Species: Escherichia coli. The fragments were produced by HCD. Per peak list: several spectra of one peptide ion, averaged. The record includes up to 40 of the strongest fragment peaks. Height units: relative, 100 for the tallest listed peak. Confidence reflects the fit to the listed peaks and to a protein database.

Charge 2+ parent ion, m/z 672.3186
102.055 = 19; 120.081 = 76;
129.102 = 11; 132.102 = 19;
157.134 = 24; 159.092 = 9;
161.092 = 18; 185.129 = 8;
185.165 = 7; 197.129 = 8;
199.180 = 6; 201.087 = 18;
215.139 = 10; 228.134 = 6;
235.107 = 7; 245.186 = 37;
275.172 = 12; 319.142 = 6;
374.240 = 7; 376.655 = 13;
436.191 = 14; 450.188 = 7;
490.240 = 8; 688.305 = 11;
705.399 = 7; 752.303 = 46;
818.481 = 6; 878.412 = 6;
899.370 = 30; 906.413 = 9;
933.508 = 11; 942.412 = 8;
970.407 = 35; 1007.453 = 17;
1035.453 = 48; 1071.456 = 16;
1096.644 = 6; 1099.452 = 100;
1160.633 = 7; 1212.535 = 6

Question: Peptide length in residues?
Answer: Its length is 11 residues.

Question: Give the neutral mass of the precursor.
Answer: A neutral mass of 1342.623 Da follows from (m/z − 1.00728) × 2.

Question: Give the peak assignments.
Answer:
132.10  y1 +L
245.19  y2 +L
490.24  b4
319.14  b5^2+ +M(+15.99)
752.30  b6 +D
376.66  b6^2+
899.37  b7 +F
450.19  b7^2+
970.41  b8 +A
1099.45  b9 +E
1212.54  b10 +L
688.31  b6-64
906.41  b8-64
1035.45  b9-64
942.41  a8
1071.46  a9
201.09  internal AE
102.06  imm E
120.08  imm F

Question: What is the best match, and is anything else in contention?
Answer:
1. RGFEM(+15.99)DFAELL | very high, 99%

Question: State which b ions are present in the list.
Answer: b4, b5, b6, b7, b8, b9 and b10.

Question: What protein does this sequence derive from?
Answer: Glutamate decarboxylase alpha (gadA, P69908), residues 427 to 437; number of other genes with the same peptide: 1.